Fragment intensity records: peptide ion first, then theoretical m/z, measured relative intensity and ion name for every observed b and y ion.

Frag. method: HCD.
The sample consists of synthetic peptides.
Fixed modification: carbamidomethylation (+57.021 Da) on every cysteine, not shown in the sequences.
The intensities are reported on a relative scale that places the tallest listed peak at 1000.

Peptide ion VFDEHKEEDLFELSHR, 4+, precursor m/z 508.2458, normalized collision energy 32
{156.59, 38} y2^2
{175.12, 257} y1
{200.11, 73} y3^2
{247.14, 121} b2
{256.65, 123} y4^2
{312.18, 242} y2
{321.17, 75} y5^2
{362.17, 40} b3
{394.71, 197} y6^2
{399.21, 908} y3
{451.25, 58} y7^2
{468.24, 8} y11^3
{491.21, 10} b4
{507.73, 23} b8^2
{508.76, 37} y8^2
{512.29, 957} y4
{513.92, 78} y12^3
{556.94, 53} y13^3
{565.24, 160} b9^2
{595.28, 252} y14^3
{621.79, 121} b10^2
{628.27, 35} b5
{637.80, 56} y10^2
{641.34, 1000} y5
{644.30, 441} y15^3
{695.32, 47} b11^2
{701.85, 127} y11^2
{756.37, 8} b6
{759.84, 27} b12^2
{770.38, 112} y12^2
{788.40, 480} y6
{834.90, 24} y13^2
{892.42, 43} y14^2
{901.49, 64} y7
{1014.45, 22} b8
{1016.52, 31} y8
{1129.48, 33} b9
{1242.56, 23} b10
{1274.60, 23} y10
{1402.70, 8} y11

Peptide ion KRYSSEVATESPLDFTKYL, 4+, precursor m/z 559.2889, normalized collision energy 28
{132.10, 429} y1
{295.17, 37} y2
{336.19, 37} y5^2
{376.19, 26} b6^2
{413.54, 27} b11^3
{423.26, 73} y3
{425.72, 29} b7^2
{445.89, 22} b12^3
{461.24, 64} b8^2
{498.77, 236} y8^2
{511.77, 92} b9^2
{524.31, 149} y4
{576.29, 294} b10^2
{619.80, 1000} b11^2
{668.33, 38} b12^2
{671.38, 164} y5
{724.87, 87} b13^2
{751.37, 34} b6
{782.39, 207} b14^2
{786.40, 373} y6
{850.44, 49} b7
{855.92, 32} b15^2
{899.49, 74} y7
{921.48, 35} b8
{996.54, 32} y8

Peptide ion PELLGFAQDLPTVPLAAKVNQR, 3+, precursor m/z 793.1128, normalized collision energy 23
{175.12, 67} y1
{227.10, 530} b2
{303.18, 26} y2
{322.70, 18} y5^2
{340.19, 877} b3
{358.21, 30} y6^2
{393.73, 51} y7^2
{417.22, 43} y3
{450.27, 15} y8^2
{453.27, 520} b4
{498.80, 1000} y9^2
{510.29, 171} b5
{516.29, 97} y4
{548.34, 65} y10^2
{644.38, 68} y5
{647.39, 528} y12^2
{657.36, 380} b6
{703.93, 307} y13^2
{715.42, 117} y6
{728.40, 214} b7
{761.44, 312} y14^2
{786.46, 97} y7
{825.47, 399} y15^2
{856.46, 94} b8
{860.99, 713} y16^2
{934.52, 298} y17^2
{963.03, 936} y18^2
{971.48, 164} b9
{996.59, 521} y9
{1019.58, 289} y19^2
{1076.12, 182} y20^2
{1084.57, 199} b10
{1095.66, 21} y10
{1140.64, 32} y21^2
{1282.67, 52} b12
{1293.76, 110} y12
{1381.74, 95} b13

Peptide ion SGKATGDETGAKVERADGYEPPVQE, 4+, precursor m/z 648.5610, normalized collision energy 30
{145.06, 3} b2
{148.06, 156} y1
{273.16, 25} b3
{276.12, 170} y2
{344.19, 42} b4
{373.67, 4} b8^2
{375.19, 6} y3
{424.19, 5} b9^2
{445.24, 17} b5
{452.70, 7} b10^2
{472.24, 7} y4
{488.22, 5} b11^2
{552.27, 12} b12^2
{558.61, 8} b17^3
{569.29, 32} y5
{577.61, 8} b18^3
{601.80, 9} b13^2
{617.29, 20} b7
{631.97, 123} b19^3
{666.33, 18} b14^2
{674.98, 914} b20^3
{698.34, 7} y6
{707.33, 1000} b21^3
{739.69, 151} b22^3
{744.38, 4} b15^2
{746.33, 17} b8
{772.71, 85} b23^3
{773.70, 24} y22^3
{815.39, 15} b24^3
{816.39, 6} y23^3
{837.41, 24} b17^2
{847.38, 5} b9
{865.92, 6} b18^2
{904.40, 6} b10
{947.45, 26} b19^2
{975.44, 9} b11
{987.97, 3} y18^2
{1011.97, 212} b20^2
{1060.50, 18} b21^2
{1158.56, 20} b23^2
{1160.04, 4} y22^2

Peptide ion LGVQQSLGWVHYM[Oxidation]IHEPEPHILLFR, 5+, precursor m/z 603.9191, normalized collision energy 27
{171.11, 46} b2
{175.12, 6} y1
{270.18, 33} b3
{322.19, 15} y2
{398.24, 146} b4
{399.75, 22} y6^2
{435.27, 34} y3
{448.28, 207} y7^2
{526.30, 7} b5
{561.33, 60} y9^2
{589.30, 6} b15^3
{604.32, 1000} y14^3
{613.33, 19} b6
{625.85, 9} y10^2
{632.31, 11} b16^3
{650.00, 56} y15^3
{661.44, 52} y5
{694.38, 8} y11^2
{707.68, 29} b18^3
{740.03, 7} b19^3
{745.05, 11} y17^3
{758.37, 7} b13^2
{764.06, 115} y18^3
{783.44, 10} b8
{785.72, 12} b20^3
{801.75, 33} y19^3
{824.44, 13} y13^2
{830.76, 58} y20^3
{873.45, 31} y21^3
{895.55, 15} y7
{905.97, 11} y14^2
{974.50, 11} y15^2
{1121.65, 19} y9

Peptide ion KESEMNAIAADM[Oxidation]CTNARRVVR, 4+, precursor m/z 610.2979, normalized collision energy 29
{173.09, 42} b3^2
{175.12, 395} y1
{258.14, 101} b2
{345.18, 53} b3
{360.16, 97} b6^2
{395.67, 164} b7^2
{426.89, 185} y10^3
{474.22, 82} b4
{488.91, 74} y12^3
{512.59, 226} y13^3
{550.28, 167} y14^3
{573.96, 144} y15^3
{611.98, 101} y16^3
{639.83, 258} y10^2
{655.66, 101} y17^3
{697.34, 140} y11^2
{719.30, 226} b6
{722.33, 85} b19^3
{727.68, 701} y19^3
{732.86, 401} y12^2
{768.38, 1000} y13^2
{770.70, 504} y20^3
{790.34, 587} b7
{824.92, 244} y14^2
{860.44, 128} y15^2
{903.42, 130} b8
{917.46, 123} y16^2

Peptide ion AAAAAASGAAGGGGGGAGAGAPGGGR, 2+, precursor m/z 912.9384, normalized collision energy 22
{143.08, 6} b2
{175.12, 22} y1
{214.12, 29} b3
{232.14, 28} y2
{285.16, 78} b4
{289.16, 30} y3
{346.18, 22} y4
{356.19, 154} b5
{427.23, 165} b6
{443.24, 1000} y5
{514.26, 167} b7
{514.27, 167} y6
{571.28, 278} b8
{571.29, 278} y7
{642.32, 273} b9
{642.33, 273} y8
{656.31, 5} y19^2
{699.35, 157} y9
{699.83, 28} y20^2
{713.36, 253} b10
{735.35, 47} y21^2
{770.38, 134} b11
{770.39, 134} y10
{770.86, 53} y22^2
{806.38, 38} y23^2
{827.40, 119} b12
{827.41, 119} y11
{841.90, 37} y24^2
{877.42, 5} y25^2
{884.42, 109} b13
{884.43, 109} y12
{941.44, 114} b14
{941.45, 114} y13
{998.47, 127} b15
{998.48, 127} y14
{1055.49, 164} b16
{1055.50, 164} y15
{1112.52, 374} y16
{1126.52, 67} b17
{1183.55, 235} b18
{1183.56, 235} y17
{1254.58, 149} b19
{1254.59, 149} y18
{1311.60, 181} b20
{1311.61, 181} y19
{1382.64, 319} b21
{1398.65, 148} y20
{1469.68, 65} y21
{1479.69, 7} b22
{1536.71, 9} b23
{1540.72, 24} y22
{1593.74, 6} b24
{1650.76, 5} b25